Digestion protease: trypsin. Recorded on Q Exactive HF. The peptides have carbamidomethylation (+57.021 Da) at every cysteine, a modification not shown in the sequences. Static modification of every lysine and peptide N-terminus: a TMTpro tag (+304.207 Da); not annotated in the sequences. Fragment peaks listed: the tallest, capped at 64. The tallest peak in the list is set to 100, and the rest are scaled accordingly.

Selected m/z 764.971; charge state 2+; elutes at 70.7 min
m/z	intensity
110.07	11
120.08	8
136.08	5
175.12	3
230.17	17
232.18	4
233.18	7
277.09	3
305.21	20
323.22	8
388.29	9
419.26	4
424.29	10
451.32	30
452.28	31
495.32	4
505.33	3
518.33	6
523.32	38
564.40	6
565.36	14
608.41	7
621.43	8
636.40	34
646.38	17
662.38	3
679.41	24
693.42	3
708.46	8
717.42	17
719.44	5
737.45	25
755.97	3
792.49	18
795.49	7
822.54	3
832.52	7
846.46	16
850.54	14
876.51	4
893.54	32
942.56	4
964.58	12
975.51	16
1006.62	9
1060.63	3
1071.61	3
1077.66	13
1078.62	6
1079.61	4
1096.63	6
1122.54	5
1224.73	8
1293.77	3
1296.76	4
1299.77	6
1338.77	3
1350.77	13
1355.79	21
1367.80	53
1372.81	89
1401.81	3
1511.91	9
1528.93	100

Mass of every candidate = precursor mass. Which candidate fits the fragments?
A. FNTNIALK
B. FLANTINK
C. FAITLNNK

C (FAITLNNK).

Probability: 0.99
Peak annotations: precursor 1528.93, b2 523.32, b3 636.40, y5 893.54, b1 452.28, y1 451.32, b4 737.45, y3 679.41, intact tag 305.21, y4 792.49, b5 850.54, y2 565.36, y7 1077.66, b6 964.58, a1 424.29, y6 1006.62, F immonium 120.08, b5-H2O 832.52, a3 608.41, b7 1078.62, b4-H2O 719.44, a2 495.32, y5-NH3 876.51, a5 822.54, y3-NH3 662.38, precursor-H2O^2+ 755.97